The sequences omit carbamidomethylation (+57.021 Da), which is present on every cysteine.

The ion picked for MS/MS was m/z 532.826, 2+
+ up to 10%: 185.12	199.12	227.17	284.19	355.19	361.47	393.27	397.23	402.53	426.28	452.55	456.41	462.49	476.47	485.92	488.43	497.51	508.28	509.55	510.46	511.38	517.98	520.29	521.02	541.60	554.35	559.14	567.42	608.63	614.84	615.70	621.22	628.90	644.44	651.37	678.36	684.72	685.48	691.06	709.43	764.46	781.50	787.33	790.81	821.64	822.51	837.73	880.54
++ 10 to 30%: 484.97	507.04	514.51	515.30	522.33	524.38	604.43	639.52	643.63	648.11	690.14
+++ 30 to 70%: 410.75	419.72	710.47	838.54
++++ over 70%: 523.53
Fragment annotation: y1 +R[Label:13C(6)15N(4)] 185.12, y2 +V 284.19, y3 +L 397.23, y4 +N 511.38, y5 +Q 639.52, y6 +A 710.47, y7 +Q 838.54, y7^2 419.72, b2 +LI 227.17, b3 +Q 355.19, b4 +A 426.28, b5 +Q 554.35, b7 +NL 781.50, b8 +V 880.54, b6-NH3 651.37, b7-NH3 764.46, a2 199.12, parent-H2O^2 523.53
Top hit: LIQAQNLVR[Label:13C(6)15N(4)]
Match confidence: 0.50
Could also be: LIQAQNIVR[Label:13C(6)15N(4)] 0.50
Leucine and isoleucine cannot be told apart here.
Neutral mass: 1063.637 Da

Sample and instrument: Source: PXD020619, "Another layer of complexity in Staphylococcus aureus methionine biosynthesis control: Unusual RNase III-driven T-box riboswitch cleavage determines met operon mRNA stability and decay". Species: Staphylococcus aureus subsp. aureus str. Newman. Enzyme used for proteolysis: trypsin. Fragmentation used: CID. Fragment m/z values are accurate only to about 0.5.